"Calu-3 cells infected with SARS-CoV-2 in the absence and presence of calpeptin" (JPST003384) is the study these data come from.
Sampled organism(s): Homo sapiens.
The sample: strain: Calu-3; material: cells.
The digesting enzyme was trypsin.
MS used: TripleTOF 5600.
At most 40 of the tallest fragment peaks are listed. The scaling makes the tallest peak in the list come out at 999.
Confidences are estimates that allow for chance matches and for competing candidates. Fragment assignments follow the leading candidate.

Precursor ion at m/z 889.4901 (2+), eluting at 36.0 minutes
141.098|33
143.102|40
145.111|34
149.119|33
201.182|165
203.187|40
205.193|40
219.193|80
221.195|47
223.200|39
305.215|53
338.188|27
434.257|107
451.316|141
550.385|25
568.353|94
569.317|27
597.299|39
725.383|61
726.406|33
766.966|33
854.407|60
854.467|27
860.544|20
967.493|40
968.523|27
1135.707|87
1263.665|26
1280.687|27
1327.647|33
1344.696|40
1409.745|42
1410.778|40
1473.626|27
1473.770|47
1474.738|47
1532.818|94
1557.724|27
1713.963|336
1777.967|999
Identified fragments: y1 +K[iTRAQ8plex] at 451.316, y2 +V at 550.385, y8 at 1344.696, b1 +[iTRAQ8plex]-E at 434.257, b3 +YQ at 725.383, b4 +E at 854.407, b5 +L at 967.493, b8 +M[Oxidation]NV at 1327.647, y5-CH4SO at 860.544, a2 at 569.317
Assignment: [iTRAQ8plex]-EYQELM[Oxidation]NVK[iTRAQ8plex] (prob. 90%)
Modifications: an iTRAQ 8-plex tag on the N-terminus, oxidation on M6 and an iTRAQ 8-plex tag on K9; Calculated monoisotopic mass: 1776.9541 Da; Matched intensity: 17%; Backbone bonds with an ion: 6 of 8; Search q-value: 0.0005; Observed mass: 1776.966 Da; Order taken from the database: Y2-Q3, M6-N7